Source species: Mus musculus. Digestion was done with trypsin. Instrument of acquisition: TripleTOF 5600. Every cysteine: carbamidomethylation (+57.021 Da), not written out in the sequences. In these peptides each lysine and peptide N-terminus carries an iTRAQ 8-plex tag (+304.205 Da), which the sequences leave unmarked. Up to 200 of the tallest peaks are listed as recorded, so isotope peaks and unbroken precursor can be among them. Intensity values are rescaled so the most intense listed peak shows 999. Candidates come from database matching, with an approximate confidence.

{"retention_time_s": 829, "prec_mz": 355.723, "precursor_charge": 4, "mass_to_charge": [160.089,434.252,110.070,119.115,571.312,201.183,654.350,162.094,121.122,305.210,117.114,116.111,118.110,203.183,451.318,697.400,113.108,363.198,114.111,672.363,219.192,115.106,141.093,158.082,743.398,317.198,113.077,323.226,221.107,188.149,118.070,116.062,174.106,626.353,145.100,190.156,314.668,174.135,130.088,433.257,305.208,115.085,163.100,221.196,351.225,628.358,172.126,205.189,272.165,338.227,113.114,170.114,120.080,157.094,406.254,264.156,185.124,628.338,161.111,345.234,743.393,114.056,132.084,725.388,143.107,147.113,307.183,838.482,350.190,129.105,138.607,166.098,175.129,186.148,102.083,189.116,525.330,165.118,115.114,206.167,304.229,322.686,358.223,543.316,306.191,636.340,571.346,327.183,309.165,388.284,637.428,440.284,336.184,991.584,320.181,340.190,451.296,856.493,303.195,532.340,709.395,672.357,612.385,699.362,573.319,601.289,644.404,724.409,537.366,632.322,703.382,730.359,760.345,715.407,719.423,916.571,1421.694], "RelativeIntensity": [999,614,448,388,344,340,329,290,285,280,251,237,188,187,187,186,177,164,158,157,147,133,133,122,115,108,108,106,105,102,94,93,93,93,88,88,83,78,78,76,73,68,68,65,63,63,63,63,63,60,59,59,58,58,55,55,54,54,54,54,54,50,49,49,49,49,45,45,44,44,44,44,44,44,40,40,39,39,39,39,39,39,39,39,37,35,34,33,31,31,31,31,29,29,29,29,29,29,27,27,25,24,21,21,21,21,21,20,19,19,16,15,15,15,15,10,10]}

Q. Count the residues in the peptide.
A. Peptide length = 7 residues.

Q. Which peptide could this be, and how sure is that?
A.
  EHTALLK (confidence 0.99)

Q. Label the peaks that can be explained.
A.
110.070,imm. H
113.108,tag reporter
113.114,tag reporter
114.111,tag reporter
115.106,tag reporter
115.114,tag reporter
116.111,tag reporter
117.114,tag reporter
118.110,tag reporter
119.115,tag reporter
121.122,tag reporter
305.210,whole tag
351.225,prec-H2O++++
363.198,b4-H2O++
406.254,a1
434.252,b1
451.318,y1
543.316,a2
571.312,b2
654.350,b3-H2O
672.363,b3
715.407,a4
725.388,b4-H2O
743.398,b4
838.482,b5-H2O
856.493,b5